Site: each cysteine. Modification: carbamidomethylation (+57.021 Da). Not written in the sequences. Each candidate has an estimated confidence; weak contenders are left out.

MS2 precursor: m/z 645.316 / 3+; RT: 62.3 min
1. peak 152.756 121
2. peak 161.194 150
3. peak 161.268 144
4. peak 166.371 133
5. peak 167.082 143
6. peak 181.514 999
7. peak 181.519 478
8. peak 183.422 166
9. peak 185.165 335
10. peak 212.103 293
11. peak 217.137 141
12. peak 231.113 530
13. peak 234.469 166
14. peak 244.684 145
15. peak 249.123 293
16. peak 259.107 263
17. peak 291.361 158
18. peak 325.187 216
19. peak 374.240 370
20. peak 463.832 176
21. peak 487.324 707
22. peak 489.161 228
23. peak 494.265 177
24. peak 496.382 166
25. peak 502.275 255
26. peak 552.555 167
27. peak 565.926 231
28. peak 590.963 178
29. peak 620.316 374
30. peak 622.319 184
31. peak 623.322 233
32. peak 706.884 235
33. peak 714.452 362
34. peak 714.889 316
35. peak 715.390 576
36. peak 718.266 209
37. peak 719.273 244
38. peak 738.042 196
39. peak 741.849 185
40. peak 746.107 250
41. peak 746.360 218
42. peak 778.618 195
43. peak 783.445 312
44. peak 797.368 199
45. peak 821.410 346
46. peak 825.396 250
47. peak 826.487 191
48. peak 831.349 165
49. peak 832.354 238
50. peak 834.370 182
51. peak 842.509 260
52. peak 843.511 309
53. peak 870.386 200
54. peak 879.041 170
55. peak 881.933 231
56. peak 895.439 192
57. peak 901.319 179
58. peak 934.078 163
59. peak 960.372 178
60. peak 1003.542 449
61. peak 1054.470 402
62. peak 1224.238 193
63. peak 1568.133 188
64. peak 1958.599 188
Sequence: EFDDPNLTCQNILGAVK (90%)
Intensity explained: 17%
Bond coverage: 6 of 16
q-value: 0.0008
From protein: Intraflagellar transport protein 57 (IFT57, Q2XQY7)
Protein positions: 142-158
Taxon: Chlamydomonas reinhardtii
Neutral mass: 1932.926 Da
Residues the ladder does not order: E1-N6, T8-C9, N11-I12, G14-K17
Explained peaks:
y5 487.324
y4 374.240
y7 714.452
a2 249.123
b2-H2O 259.107
y8 842.509
b4-H2O 489.161
b6 718.266
b7 831.349

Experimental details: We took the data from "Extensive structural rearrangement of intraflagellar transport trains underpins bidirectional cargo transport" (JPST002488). Sample: Chlamydomonas reinhardtii. Experimental condition: strain: CC-4422 (dhc1b-3, mt+); genotype: dhc1b-3 temperature-sensitive dynein-2 heavy chain mutant; material: cilia; treatment: 34 °C for 10 hours, in situ DSSO cross-linking; medium: Tris-acetate-phosphate (TAP); extract: DSSO cross-linked peptides, size exclusion chromatography fraction; fraction: SEC C4. Digest: trypsin. The instrument was Orbitrap Eclipse.